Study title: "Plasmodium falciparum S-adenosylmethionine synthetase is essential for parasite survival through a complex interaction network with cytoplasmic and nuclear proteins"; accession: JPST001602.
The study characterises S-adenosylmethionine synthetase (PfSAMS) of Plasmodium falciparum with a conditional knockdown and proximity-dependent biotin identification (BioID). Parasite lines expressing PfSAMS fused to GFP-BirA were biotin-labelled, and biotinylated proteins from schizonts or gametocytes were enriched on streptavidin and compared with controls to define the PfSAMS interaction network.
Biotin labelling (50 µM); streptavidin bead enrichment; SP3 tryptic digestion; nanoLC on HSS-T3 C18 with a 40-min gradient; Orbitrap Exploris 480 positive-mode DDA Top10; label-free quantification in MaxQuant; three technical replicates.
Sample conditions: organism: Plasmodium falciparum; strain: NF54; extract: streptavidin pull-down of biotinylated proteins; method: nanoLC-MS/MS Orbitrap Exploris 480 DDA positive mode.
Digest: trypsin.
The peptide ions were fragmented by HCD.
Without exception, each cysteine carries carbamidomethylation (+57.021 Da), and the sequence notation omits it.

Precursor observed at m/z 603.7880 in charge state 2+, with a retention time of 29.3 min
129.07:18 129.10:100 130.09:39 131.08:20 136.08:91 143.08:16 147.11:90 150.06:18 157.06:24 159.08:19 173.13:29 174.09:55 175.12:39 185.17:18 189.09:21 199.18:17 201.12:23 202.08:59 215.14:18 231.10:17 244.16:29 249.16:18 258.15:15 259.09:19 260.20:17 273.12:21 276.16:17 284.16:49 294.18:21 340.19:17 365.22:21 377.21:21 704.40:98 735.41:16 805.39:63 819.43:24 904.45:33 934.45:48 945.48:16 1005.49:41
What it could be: {"NSADDPLEAFK": "firm"}
Chemical formula: C52H79N13O20 | Precursor mass error: +4.2 ppm | Backbone bonds with an ion: 7 of 10 | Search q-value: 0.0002 | Measured neutral mass: 1205.561 Da
What each peak is:
y1-H2O 129.10
y1-NH3 130.09
y1 147.11
a2 174.09
b2 202.08
b3 273.12
y2 294.18
int(PLE) 340.19
y3 365.22
y6 704.40
y7 819.43
y8 934.45
y9 1005.49